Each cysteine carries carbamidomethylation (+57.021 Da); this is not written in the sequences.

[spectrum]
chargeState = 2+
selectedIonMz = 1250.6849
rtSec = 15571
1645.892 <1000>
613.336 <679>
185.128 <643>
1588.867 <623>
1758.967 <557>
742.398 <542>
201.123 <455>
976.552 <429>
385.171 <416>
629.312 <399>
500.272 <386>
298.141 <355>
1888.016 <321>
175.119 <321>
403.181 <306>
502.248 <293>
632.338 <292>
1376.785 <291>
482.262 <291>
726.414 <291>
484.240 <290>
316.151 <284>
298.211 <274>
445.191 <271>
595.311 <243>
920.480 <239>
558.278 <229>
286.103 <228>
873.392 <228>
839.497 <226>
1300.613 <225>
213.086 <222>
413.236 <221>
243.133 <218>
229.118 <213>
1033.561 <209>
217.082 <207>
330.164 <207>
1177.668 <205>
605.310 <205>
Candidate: ALLDSLQ[+0.9840]LGPDSLTVHLIHEVTK
Certainty: 0.99
Alternative assignments: none
Elemental formula: C112H186N28O36 | Monoisotopic mass: 2499.3585 Da | Share of listed intensity explained: 68% | Bond coverage: 12 of 22 | Source protein: Neutral alpha-glucosidase AB (GANAB, Q14697) | Residues: 62-84
Identified fragments: b2 at 185.128; int(SL) at 201.123; int(PD) at 213.086; int(LD) at 229.118; int(LQ[+0.9840]) at 243.133; int(LDS-H2O) at 298.141; b3 at 298.211; int(LDS) at 316.151; int(SLQ[+0.9840]) at 330.164; b4 at 413.236; int(DSLQ[+0.9840]) at 445.191; b5-H2O at 482.262; b5 at 500.272; y5-H2O at 595.311; y5 at 613.336; y6 at 726.414; b7 at 742.398; y7 at 839.497; y8 at 976.552; y12 at 1376.785; y14 at 1588.867; y15 at 1645.892; y16 at 1758.967; b18 at 1888.016

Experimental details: The sample originates from Homo sapiens. Experimental condition: method: SILAC spike-in standard, Q Exactive LC-MS/MS. Proteins were cut into peptides with trypsin. Ion dissociation was performed by HCD.